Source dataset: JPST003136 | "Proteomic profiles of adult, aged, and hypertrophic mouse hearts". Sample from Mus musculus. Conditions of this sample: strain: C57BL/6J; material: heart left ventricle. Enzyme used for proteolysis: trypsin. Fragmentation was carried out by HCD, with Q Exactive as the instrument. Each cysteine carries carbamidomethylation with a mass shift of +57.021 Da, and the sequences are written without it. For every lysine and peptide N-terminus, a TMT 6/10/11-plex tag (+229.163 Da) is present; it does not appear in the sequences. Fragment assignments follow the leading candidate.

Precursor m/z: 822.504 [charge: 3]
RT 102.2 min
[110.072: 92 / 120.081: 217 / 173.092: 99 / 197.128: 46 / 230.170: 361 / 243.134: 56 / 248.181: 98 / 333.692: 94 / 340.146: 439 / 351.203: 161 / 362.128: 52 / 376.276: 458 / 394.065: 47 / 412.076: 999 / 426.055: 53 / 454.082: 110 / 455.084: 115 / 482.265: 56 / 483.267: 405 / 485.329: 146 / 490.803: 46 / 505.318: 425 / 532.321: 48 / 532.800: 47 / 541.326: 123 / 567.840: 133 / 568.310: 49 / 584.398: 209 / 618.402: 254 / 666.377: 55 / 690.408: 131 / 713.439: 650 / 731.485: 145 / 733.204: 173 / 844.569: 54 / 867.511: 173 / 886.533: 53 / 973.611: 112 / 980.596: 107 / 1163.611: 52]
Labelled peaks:
230.170	whole tag
376.276	y1
485.329	b3
505.318	y2
568.310	internal-PGLTAQ
584.398	b4
618.402	y3
713.439	b5
731.485	y4
844.569	y5
867.511	b7
973.611	y6
980.596	b8
Best match: ALAVEPGLTAQVLELLLEK
Confidence in the match: confident
Matched intensity: 44%; From protein: Maestro heat-like repeat-containing protein family member 1 (Mroh1, E0CZ22); Position in protein: 1150-1168; Observed mass: 2464.490 Da; Residues whose order the peaks leave open: A1-A3, P6-G7, T9-L13